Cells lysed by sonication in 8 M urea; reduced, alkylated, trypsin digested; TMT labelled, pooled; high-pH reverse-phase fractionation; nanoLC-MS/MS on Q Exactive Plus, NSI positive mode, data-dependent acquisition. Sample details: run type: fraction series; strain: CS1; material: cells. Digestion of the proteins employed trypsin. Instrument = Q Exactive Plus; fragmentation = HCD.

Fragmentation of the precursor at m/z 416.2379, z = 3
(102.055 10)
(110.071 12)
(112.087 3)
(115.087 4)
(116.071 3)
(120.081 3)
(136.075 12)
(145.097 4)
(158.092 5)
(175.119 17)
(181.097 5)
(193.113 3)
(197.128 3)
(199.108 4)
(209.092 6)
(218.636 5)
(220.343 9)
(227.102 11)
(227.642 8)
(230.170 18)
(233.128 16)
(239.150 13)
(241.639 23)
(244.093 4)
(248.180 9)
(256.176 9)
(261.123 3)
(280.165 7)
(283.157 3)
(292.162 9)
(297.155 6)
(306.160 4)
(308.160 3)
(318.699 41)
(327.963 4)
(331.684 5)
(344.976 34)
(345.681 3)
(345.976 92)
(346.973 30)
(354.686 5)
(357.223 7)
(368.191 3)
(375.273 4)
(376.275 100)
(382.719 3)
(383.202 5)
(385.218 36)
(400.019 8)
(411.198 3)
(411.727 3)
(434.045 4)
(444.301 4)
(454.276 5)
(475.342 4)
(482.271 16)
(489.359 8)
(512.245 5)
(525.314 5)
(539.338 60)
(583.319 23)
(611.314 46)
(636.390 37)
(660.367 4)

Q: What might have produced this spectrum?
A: VREPEPYK[TMT6plex]
Probability: 99%
Next best: none found

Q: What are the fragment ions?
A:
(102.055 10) [imm E]
(110.071 12) [unknown]
(112.087 3) [imm R-NH3]
(115.087 4) [unknown]
(116.071 3) [unknown]
(120.081 3) [b(2)-NH3++]
(136.075 12) [imm Y]
(145.097 4) [unknown]
(158.092 5) [unknown]
(175.119 17) [unknown]
(181.097 5) [unknown]
(193.113 3) [b(3)++]
(197.128 3) [unknown]
(199.108 4) [internal-EP-CO]
(209.092 6) [internal-EP-H2O]
(218.636 5) [unknown]
(220.343 9) [unknown]
(227.102 11) [internal-EP]
(227.642 8) [unknown]
(230.170 18) [intact tag]
(233.128 16) [b(4)-NH3++]
(239.150 13) [b(2)-NH3+]
(241.639 23) [b(4)++]
(244.093 4) [unknown]
(248.180 9) [unknown]
(256.176 9) [b(2)+]
(261.123 3) [internal-PY]
(280.165 7) [unknown]
(283.157 3) [unknown]
(292.162 9) [unknown]
(297.155 6) [b(5)-H2O++]
(306.160 4) [b(5)++]
(308.160 3) [unknown]
(318.699 41) [y(3)++]
(327.963 4) [unknown]
(331.684 5) [unknown]
(344.976 34) [unknown]
(345.681 3) [b(6)-H2O++]
(345.976 92) [unknown]
(346.973 30) [unknown]
(354.686 5) [b(6)++]
(357.223 7) [a(3)+]
(368.191 3) [b(3)-NH3+]
(375.273 4) [unknown]
(376.275 100) [y(1)+]
(382.719 3) [unknown]
(383.202 5) [internal-REP]
(385.218 36) [b(3)+]
(400.019 8) [unknown]
(411.198 3) [unknown]
(411.727 3) [unknown]
(434.045 4) [unknown]
(444.301 4) [unknown]
(454.276 5) [a(4)+]
(475.342 4) [unknown]
(482.271 16) [b(4)+]
(489.359 8) [unknown]
(512.245 5) [internal-REPE]
(525.314 5) [unknown]
(539.338 60) [y(2)+]
(583.319 23) [a(5)+]
(611.314 46) [b(5)+]
(636.390 37) [y(3)+]
(660.367 4) [unknown]

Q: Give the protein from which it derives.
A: Large ribosomal subunit protein uL6 (rplF, A0A6P1ZCN2), residues 150 to 157.

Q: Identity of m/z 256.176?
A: The peak at m/z 256.176 belongs to b(2)+, i.e. the first 2 residues (VR), charge 1+.

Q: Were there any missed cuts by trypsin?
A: 1: after R2.

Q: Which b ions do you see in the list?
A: b2, b3, b4, b5 and b6.